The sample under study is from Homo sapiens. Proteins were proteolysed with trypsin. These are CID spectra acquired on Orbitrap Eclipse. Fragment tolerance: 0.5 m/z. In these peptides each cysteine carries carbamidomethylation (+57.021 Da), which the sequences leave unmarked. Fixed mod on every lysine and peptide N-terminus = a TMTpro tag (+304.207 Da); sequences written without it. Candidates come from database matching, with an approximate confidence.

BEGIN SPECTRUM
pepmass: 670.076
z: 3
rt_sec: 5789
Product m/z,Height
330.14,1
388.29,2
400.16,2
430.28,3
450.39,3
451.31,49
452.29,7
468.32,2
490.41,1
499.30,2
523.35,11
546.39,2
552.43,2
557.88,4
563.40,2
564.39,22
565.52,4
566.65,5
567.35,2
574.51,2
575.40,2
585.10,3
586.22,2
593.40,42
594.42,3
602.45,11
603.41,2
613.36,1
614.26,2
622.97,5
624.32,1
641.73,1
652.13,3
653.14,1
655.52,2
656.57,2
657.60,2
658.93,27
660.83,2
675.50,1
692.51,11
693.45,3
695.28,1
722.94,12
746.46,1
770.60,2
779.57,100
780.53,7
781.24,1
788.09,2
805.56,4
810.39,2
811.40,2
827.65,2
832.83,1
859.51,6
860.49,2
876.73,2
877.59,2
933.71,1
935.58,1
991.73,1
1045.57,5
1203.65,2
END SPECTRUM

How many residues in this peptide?
Residue count: 12.

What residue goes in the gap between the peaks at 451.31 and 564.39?
The spacing of 113.08 matches leucine or isoleucine (L/I), whose residue mass is 113.08.

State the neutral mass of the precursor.
Applying (m/z − 1.00728) × 3 yields 2007.206 Da.

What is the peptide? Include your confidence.
  EALQLWSALQLK [0.99]

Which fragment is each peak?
{"451.31": "y1", "452.29": "y1 isotope", "523.35": "b6^2+", "546.39": "y2-18", "557.88": "b7-18^2+", "564.39": "y2", "565.52": "y2 isotope", "593.40": "b8-18^2+", "602.45": "b8^2+", "622.97": "y8-18^2+", "658.93": "b9^2+", "692.51": "y3", "693.45": "y3 isotope", "722.94": "b10^2+", "779.57": "b11^2+", "805.56": "y4", "1045.57": "b6"}

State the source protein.
Ketosamine-3-kinase (FN3KRP, Q9HA64), residues 188 to 199.

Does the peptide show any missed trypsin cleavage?
No missed cleavages.

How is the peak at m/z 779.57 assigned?
The peak at m/z 779.57 is assigned to b11^2+, which represents the first 11 residues (EALQLWSALQL), charge 2+.